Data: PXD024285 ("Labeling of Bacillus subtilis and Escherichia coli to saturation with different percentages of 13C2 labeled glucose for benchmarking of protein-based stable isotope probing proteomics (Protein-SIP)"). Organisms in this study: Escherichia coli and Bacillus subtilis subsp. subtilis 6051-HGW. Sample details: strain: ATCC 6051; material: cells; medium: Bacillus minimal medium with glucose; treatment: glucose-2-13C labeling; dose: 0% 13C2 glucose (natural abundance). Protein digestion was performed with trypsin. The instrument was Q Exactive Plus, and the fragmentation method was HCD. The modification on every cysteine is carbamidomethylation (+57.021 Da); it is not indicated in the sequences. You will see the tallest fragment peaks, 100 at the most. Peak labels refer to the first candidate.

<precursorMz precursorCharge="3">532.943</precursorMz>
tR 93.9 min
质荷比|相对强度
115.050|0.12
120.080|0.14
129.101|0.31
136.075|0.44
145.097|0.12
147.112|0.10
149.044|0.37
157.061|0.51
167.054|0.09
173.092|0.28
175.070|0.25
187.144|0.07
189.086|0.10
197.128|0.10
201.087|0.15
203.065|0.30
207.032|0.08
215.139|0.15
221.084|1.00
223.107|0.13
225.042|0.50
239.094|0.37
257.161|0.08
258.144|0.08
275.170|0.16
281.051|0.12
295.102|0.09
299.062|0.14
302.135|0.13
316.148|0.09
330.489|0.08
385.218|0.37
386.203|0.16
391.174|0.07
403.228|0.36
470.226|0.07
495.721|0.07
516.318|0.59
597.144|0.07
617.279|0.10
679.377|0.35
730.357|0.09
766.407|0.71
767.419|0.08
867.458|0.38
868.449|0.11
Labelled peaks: 147.112 -> y1 +K | 275.170 -> y2 +Q | 403.228 -> y3 +Q | 516.318 -> y4 +I | 679.377 -> y5 +Y | 766.407 -> y6 +S | 867.458 -> y7 +T | 203.065 -> b2 +SD | 316.148 -> b3 +L | 617.279 -> b6 +TAE | 730.357 -> b7 +L | 129.101 -> y1-H2O | 257.161 -> y2-H2O | 258.144 -> y2-NH3 | 385.218 -> y3-H2O | 386.203 -> y3-NH3 | 470.226 -> b5-H2O | 175.070 -> a2 | 145.097 -> internal-TA-CO | 173.092 -> internal-TA | 187.144 -> internal-LT-CO | 189.086 -> internal-TS | 197.128 -> internal-LT-H2O | 201.087 -> internal-AE | 215.139 -> internal-LT | 302.135 -> internal-TAE | 136.075 -> imm Y
Candidates:
- SDLTAELTSYIQQK | 99%
PTMs: none; Elemental formula: C69H113N17O26; Monoisotopic mass: 1595.8043 Da; Species: Bacillus subtilis; Measured neutral mass: 1595.807 Da